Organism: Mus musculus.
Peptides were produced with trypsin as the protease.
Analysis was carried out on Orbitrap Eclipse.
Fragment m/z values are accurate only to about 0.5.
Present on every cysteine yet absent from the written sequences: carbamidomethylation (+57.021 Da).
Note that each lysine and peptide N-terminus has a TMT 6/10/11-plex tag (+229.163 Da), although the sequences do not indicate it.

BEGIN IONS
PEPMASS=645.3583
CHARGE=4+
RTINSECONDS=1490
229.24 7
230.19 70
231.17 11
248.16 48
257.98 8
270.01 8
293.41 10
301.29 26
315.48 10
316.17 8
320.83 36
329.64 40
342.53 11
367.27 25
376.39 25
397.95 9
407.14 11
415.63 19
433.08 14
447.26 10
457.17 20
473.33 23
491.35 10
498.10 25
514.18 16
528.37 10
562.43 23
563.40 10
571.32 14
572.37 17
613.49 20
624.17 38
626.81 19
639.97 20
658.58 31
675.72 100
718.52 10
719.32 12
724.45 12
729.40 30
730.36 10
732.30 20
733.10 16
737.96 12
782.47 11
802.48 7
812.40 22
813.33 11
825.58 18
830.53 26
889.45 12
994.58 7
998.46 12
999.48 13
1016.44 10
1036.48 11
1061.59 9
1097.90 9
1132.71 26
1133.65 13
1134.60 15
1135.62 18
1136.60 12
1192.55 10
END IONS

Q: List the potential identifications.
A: VQNSATVSVNPEETCKK
How sure: very strong, 99%

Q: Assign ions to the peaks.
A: 229.24 = b2^2, 301.29 = a1, 376.39 = y1, 498.10 = y4^2, 562.43 = y5^2, 571.32 = b3, 658.58 = b4, 675.72 = y7^2, 729.40 = b5, 730.36 = b5 iso1, 802.48 = a6, 825.58 = y10^2, 830.53 = b6, 994.58 = y4, 1016.44 = b8, 1061.59 = y15^2

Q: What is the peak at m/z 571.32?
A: The identity of the m/z 571.32 peak is b3: the first 3 residues (VQN), charge 1+.

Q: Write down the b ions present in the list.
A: b2, b3, b4, b5, b6 and b8.